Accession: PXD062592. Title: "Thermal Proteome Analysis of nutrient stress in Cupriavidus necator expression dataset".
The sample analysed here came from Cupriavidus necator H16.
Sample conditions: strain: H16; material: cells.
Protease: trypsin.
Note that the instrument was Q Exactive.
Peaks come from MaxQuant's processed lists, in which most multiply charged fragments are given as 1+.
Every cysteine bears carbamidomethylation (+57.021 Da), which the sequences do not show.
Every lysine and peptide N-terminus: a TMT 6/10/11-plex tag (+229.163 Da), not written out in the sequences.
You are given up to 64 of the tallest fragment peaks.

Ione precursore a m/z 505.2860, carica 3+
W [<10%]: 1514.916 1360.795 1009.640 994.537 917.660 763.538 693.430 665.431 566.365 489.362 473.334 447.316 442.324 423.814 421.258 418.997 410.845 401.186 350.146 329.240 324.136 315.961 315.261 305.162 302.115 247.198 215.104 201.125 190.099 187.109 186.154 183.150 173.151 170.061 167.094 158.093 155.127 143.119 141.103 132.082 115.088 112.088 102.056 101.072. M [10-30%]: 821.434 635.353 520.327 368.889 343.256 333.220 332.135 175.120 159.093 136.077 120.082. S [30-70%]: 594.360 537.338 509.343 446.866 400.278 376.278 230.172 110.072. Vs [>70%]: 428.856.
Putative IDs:
1) LGHGVWDVVFR | 0.99
Modifications: only the fixed ones
Molecular formula: C69[13C]4H109N18[15N]O16
Calculated monoisotopic mass: 1512.8404 Da
Share of listed intensity explained: 58%
Protein: tRNA (guanine-N(7)-)-methyltransferase (trmB, Q0K7S5)
Matched peaks:
110.072 immonium H
112.088 immonium R-NH3
120.082 immonium F
158.093 y1-NH3
159.093 immonium W
175.120 y1
187.109 int. DV-CO
215.104 int. DV
230.172 tag ion
302.115 int. WD
305.162 y2-NH3
315.261 a1
343.256 b1
400.278 b2
401.186 int. VWD
421.258 y3
509.343 a3
520.327 y4
537.338 b3
566.365 a4
594.360 b4
635.353 y5
665.431 a5
693.430 b5
821.434 y6
994.537 b7